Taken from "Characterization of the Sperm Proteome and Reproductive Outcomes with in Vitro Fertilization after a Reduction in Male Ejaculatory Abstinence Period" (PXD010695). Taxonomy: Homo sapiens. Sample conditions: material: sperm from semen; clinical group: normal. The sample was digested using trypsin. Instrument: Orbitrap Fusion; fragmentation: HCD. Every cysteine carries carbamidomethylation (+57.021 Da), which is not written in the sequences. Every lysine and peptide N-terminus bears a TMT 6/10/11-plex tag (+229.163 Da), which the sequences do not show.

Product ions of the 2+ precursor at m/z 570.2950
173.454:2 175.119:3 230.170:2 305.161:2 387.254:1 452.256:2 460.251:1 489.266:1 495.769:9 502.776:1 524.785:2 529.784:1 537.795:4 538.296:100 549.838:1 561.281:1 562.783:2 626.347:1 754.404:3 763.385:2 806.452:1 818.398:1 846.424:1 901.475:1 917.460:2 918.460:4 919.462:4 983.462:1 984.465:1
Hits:
1. M[Oxidation]QQGQFR - 0.90
Chemical formula: C45[13C]4H79N14[15N]O14S | Calculated monoisotopic mass: 1138.5756 Da | Explained intensity: 73% | Bonds covered: 3 of 6 | Protein: RIB43A-like with coiled-coils protein 1 (RIBC1, Q8N443) | Protein positions: 155-161 | Organism: Homo sapiens | Observed mass: 1138.575 Da
Peaks accounted for:
175.119,y1
763.385,y6
818.398,b5
305.161,y2-NH3
626.347,b4-CH4SO
754.404,b5-CH4SO
901.475,b6-CH4SO
538.296,precursor-CH4SO²⁺
561.281,precursor-H2O²⁺
230.170,whole tag